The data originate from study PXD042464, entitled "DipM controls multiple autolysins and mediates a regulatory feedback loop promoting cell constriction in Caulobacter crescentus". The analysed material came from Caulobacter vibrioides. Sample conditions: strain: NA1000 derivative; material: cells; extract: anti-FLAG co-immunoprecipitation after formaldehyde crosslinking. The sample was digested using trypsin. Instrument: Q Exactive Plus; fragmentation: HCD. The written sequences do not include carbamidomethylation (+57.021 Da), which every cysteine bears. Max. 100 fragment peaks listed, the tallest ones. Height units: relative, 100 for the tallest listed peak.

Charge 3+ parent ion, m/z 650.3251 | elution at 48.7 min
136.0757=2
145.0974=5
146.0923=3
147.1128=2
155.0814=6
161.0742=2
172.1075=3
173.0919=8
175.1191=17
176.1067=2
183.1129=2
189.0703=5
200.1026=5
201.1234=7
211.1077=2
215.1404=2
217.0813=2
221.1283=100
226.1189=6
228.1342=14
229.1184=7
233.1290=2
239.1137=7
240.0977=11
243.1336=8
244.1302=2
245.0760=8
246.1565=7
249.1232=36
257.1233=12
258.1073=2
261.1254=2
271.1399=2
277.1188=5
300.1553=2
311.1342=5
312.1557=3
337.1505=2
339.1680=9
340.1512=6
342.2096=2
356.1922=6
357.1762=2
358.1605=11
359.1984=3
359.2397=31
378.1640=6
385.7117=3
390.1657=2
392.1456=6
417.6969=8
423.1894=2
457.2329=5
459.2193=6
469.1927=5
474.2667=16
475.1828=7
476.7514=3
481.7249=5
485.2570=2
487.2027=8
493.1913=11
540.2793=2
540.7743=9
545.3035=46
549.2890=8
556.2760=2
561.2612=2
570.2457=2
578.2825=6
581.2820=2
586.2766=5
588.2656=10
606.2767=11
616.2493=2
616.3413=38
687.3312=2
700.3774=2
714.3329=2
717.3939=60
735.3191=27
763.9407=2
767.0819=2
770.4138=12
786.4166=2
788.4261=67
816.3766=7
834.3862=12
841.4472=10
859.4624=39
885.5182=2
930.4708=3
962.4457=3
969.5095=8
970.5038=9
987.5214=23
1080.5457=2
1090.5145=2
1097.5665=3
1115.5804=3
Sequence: TFEDLEVQQAATAADLAR
Probability correct: 99%
Precursor mass error: -0.2 ppm | Matched intensity: 86% | Measured neutral mass: 1947.953 Da
Assignments:
175.12  y1
246.16  y2
359.24  y3
474.27  y4
545.30  y5
616.34  y6
717.39  y7
359.20  y7(2+)
788.43  y8
859.46  y9
987.52  y10
1115.58  y11
249.12  b2
378.16  b3
493.19  b4
606.28  b5
735.32  b6
834.39  b7
962.45  b8
1090.51  b9
342.21  y3-17
770.41  y8-18
385.71  y8-18(2+)
841.45  y9-18
969.51  y10-18
970.50  y10-17
485.26  y10-18(2+)
1097.57  y11-18
549.29  y11-18(2+)
475.18  b4-18
588.27  b5-18
816.38  b7-18
221.13  a2
578.28  a5
145.10  internal AT-28
155.08  internal AT-18
172.11  internal QA-28
173.09  internal AT
200.10  internal QA
201.12  internal DL-28
215.14  internal LE-28
217.08  internal ED-28
226.12  internal AAT-18
228.13  internal VQ
229.12  internal DL
243.13  internal LE
244.13  internal AAT
245.08  internal ED
257.12  internal QQ
258.11  internal AAD
271.14  internal QAA
277.12  internal FE
300.16  internal ADL
339.17  internal EVQ-18
340.15  internal EDL-18
356.19  internal VQQ
357.18  internal EVQ
358.16  internal EDL
392.15  internal FED
487.20  internal EDLE